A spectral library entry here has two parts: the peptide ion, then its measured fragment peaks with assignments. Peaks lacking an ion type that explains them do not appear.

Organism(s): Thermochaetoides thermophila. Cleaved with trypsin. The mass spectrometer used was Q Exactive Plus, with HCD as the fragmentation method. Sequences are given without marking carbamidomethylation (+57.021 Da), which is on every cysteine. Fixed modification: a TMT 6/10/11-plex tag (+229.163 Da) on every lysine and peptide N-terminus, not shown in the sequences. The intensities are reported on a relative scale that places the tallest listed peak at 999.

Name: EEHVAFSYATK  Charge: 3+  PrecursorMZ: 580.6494
(110.071,113)[immonium H] (120.081,78)[immonium F] (136.075,93)[immonium Y] (207.112,26)[internal FS-CO] (219.113,26)[internal AF] (223.107,68)[internal SY-CO]
(230.170,166)[intact tag] (235.107,39)[internal FS] (251.102,31)[internal SY] (288.134,21)[internal AFS-H2O] (306.143,31)[internal AFS] (313.160,838)[b3^2]
(359.212,29)[b1] (362.694,629)[b4^2] (376.275,233)[y1] (390.725,24)[y5-H2O^2] (398.212,757)[b5^2] (459.312,22)[y2-H2O]
(460.260,20)[a2] (471.747,141)[b6^2] (477.322,639)[y2] (488.254,299)[b2] (506.258,337)[b7-H2O^2] (515.263,151)[b7^2]
(530.349,33)[y3-H2O] (548.360,690)[y3] (587.788,40)[b8-H2O^2] (596.795,21)[b8^2] (597.319,101)[a3] (625.313,999)[b3]
(693.408,33)[y4-H2O] (696.388,28)[a4] (711.423,421)[y4] (724.383,217)[b4] (780.445,48)[y5-H2O] (795.419,210)[b5]
(798.455,615)[y5] (927.514,34)[y6-H2O] (942.489,56)[b6] (945.523,390)[y6] (998.558,21)[y7-H2O] (1011.511,47)[b7-H2O]
(1016.560,240)[y7] (1029.514,22)[b7]
Estimated confidence: almost certain

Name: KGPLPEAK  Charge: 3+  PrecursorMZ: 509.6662
(230.170,409)[intact tag] (294.217,68)[b1^2] (322.727,144)[b2^2] (337.206,156)[y4^2] (371.254,79)[b3^2] (376.275,664)[y1]
(427.796,596)[b4^2] (447.312,294)[y2] (503.663,64)[parent-H2O^3] (540.844,184)[b6^2] (576.356,176)[y3] (587.428,69)[b1]
(644.444,55)[b2] (673.407,999)[y4] (741.501,32)[b3] (786.496,59)[y5] (826.589,108)[a4] (854.585,161)[b4]
(883.543,71)[y6] (940.564,117)[y7]
Estimated confidence: almost certain

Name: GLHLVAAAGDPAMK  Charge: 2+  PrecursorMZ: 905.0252
(110.071,19)[immonium H] (223.154,12)[internal LH-CO] (230.170,211)[intact tag] (251.150,32)[internal LH] (287.191,65)[b1] (350.217,14)[internal HLV]
(364.234,12)[internal LHL] (372.279,92)[a2] (376.275,153)[y1] (400.274,149)[b2] (421.257,10)[internal HLVA] (507.315,86)[y2]
(509.339,88)[a3] (537.333,352)[b3] (567.828,16)[b10^2] (578.354,24)[y3] (622.422,79)[a4] (650.417,307)[b4]
(657.394,12)[y4-H2O] (675.404,999)[y4] (721.490,34)[a5] (749.485,270)[b5] (790.431,43)[y5] (792.527,14)[a6]
(820.523,197)[b6] (847.454,95)[y6] (891.559,147)[b7] (896.020,25)[parent-H2O^2] (918.490,105)[y7] (962.597,81)[b8]
(989.525,117)[y8] (1019.618,34)[b9] (1060.564,194)[y9] (1134.643,377)[b10] (1159.630,160)[y10] (1272.715,59)[y11]
(1302.731,12)[b12] (1409.774,35)[y12] (1433.774,12)[b13]
Estimated confidence: almost certain

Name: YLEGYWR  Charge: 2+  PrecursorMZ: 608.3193
(112.087,79)[immonium R-NH3] (136.075,249)[immonium Y] (158.092,177)[y1-NH3] (159.091,901)[immonium W] (175.119,715)[y1] (230.170,736)[intact tag]
(344.171,382)[y2-NH3] (350.149,27)[internal YW] (361.197,82)[y2] (365.237,186)[a1] (393.232,358)[b1] (478.322,56)[a2]
(506.317,247)[b2] (507.233,42)[y3-NH3] (564.254,46)[y4-NH3] (581.282,592)[y4] (599.316,82)[parent-H2O^2] (635.359,451)[b3]
(692.380,854)[b4] (710.324,171)[y5] (806.386,28)[y6-NH3] (823.408,366)[y6] (827.449,569)[a5] (855.444,999)[b5]
Estimated confidence: almost certain

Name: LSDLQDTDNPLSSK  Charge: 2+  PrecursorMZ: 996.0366
(230.170,757)[intact tag] (315.258,166)[a1] (343.253,276)[b1] (376.275,320)[y1] (430.285,135)[b2] (463.307,322)[y2]
(532.327,30)[y3-H2O] (545.312,999)[b3] (550.339,475)[y3] (630.400,28)[a4] (658.396,261)[b4] (663.424,51)[y4]
(742.468,32)[y5-H2O] (758.462,56)[a5] (760.475,765)[y5] (786.454,262)[b5] (856.502,26)[y6-H2O] (857.489,146)[y6-NH3]
(874.518,714)[y6] (901.481,651)[b6] (971.527,25)[y7-H2O] (972.521,133)[y7-NH3] (987.031,387)[parent-H2O^2] (987.529,596)[parent-NH3^2]
(989.545,140)[y7] (1002.531,92)[b7] (1072.580,29)[y8-H2O] (1090.593,411)[y8] (1099.544,44)[b8-H2O] (1117.555,655)[b8]
(1188.597,31)[y9-NH3] (1203.603,55)[a9] (1205.619,204)[y9] (1214.574,51)[b9-NH3] (1231.598,416)[b9] (1316.659,55)[y10-NH3]
(1328.651,53)[b10] (1333.679,117)[y10] (1413.738,42)[a11] (1441.737,102)[b11] (1446.762,196)[y11] (1528.767,40)[b12]
(1561.790,38)[y12] (1648.810,44)[y13]
Estimated confidence: almost certain